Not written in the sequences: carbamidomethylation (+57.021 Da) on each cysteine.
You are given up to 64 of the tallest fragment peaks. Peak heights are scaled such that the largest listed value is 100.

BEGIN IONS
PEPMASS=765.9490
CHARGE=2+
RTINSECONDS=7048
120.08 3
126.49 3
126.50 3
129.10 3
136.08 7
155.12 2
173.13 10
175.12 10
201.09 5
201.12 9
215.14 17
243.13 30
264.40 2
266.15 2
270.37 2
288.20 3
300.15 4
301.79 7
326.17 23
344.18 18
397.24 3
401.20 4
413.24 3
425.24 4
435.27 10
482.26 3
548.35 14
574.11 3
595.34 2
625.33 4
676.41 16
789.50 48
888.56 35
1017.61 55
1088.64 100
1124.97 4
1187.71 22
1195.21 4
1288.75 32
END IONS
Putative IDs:
* LETVAEVLQLFLR: confident, 99%
Mods: none; Calculated monoisotopic mass: 1529.8817 Da; Mass error: +1.1 ppm; Matched intensity: 91%; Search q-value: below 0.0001; Organism: Sordaria macrospora; Precursor neutral mass: 1529.883 Da
Identified fragments: imm F (120.08); int TV-CO (173.13); y1 (175.12); int AE (201.09); int TV (201.12); a2 (215.14); b2 (243.13); y2 (288.20); int VAE (300.15); b3-H2O (326.17); b3 (344.18); int ETVA (401.20); int AEVL (413.24); b4-H2O (425.24); y3 (435.27); y4 (548.35); b6-H2O (625.33); y5 (676.41); y6 (789.50); y7 (888.56); y8 (1017.61); y9 (1088.64); y10 (1187.71); y11 (1288.75)

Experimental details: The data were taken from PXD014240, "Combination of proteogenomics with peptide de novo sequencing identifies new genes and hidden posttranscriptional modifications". Biological source: Sordaria macrospora. Sample conditions: strain: R19027 (wild type); genotype: wild type; genome: PRJNA391581; material: mycelium; time: 7 days; medium: BMM liquid medium; method: trypsin digestion, pH 8. Protease used: trypsin.